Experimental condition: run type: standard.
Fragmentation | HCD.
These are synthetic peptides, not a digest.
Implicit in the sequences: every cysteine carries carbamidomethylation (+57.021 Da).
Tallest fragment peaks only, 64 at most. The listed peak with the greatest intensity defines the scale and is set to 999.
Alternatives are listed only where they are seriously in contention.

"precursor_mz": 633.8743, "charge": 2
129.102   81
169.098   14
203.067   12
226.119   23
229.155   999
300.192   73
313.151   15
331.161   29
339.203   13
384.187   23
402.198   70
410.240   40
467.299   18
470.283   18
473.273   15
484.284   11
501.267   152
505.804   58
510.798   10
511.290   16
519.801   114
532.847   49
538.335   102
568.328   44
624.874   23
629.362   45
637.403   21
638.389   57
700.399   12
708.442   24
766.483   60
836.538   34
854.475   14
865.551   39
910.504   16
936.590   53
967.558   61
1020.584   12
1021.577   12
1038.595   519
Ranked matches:
1. SDKAVKPQLAPL - 99%
Modifications: none
Formula: C57H99N15O17
Calculated mass: 1265.7343 Da
Precursor mass error: -0.2 ppm
Matched intensity: 88%
Precursor neutral mass: 1265.734 Da
Residues the ladder does not order: S1-D2, P7-Q8
Labelled peaks:
229.16: y2
1038.60: b10
501.27: b5
519.80: b10++
300.19: y3
402.20: b4
967.56: b9
766.48: y7
638.39: y6
936.59: y9
532.85: y10++
629.36: b6
568.33: b11++
410.24: int(PQLA)
865.55: y8
331.16: b3
624.87: prec-H2O++
384.19: b4-H2O
226.12: int(PQ)
467.30: int(KPQL)
511.29: b10-NH3++
473.27: a5
313.15: b3-H2O
169.10: int(AP)
854.48: b8
339.20: int(PQL)
1021.58: b10-NH3
1020.58: b10-H2O
203.07: b2
484.28: b9++
510.80: b10-H2O++